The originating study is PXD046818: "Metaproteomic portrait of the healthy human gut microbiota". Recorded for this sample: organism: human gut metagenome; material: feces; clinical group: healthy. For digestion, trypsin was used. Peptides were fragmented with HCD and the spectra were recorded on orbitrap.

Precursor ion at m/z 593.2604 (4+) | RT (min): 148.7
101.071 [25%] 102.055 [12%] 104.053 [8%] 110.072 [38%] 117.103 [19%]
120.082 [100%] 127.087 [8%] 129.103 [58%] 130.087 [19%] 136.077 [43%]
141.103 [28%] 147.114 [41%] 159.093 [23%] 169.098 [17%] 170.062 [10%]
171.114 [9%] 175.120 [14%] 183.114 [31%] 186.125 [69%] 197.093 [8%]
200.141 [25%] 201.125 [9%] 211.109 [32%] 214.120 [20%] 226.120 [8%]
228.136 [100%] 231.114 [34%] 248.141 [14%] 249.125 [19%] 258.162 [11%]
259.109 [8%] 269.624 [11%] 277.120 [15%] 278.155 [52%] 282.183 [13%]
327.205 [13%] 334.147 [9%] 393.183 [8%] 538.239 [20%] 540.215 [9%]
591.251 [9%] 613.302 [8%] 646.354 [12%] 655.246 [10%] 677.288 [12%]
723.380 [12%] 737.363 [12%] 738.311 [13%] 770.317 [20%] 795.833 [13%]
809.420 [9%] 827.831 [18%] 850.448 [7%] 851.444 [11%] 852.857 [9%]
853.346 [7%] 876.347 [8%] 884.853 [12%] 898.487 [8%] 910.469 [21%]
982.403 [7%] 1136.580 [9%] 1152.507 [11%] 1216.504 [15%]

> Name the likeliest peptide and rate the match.
INVQFNN[+0.9840]GEHGFDNKDM[+15.9949]DMK (0.98)

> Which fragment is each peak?
120.082: F immonium; 228.136: b2; 186.125: int NV-CO; 129.103: y1-H2O; 278.155: y2; 147.114: y1; 110.072: H immonium; 211.109: b2-NH3; 101.071: Q immonium; 200.141: a2; 770.317: y13++; 214.120: int NV; 130.087: y1-NH3; 827.831: y14++; 1216.504: y10; 795.833: y14-CH4SO++; 327.205: b3; 677.288: y11++; 102.055: E immonium; 884.853: y15++; 1152.507: y10-CH4SO; 655.246: y5; 540.215: y4; 852.857: y15-CH4SO++; 591.251: y5-CH4SO; 393.183: y3; 197.093: y3++; 876.347: y15-NH3++; 104.053: M immonium

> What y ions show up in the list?
y1, y2, y3, y4, y5, y10, y11, y13, y14 and y15.

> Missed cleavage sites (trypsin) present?
Missed sites: 1, after K15.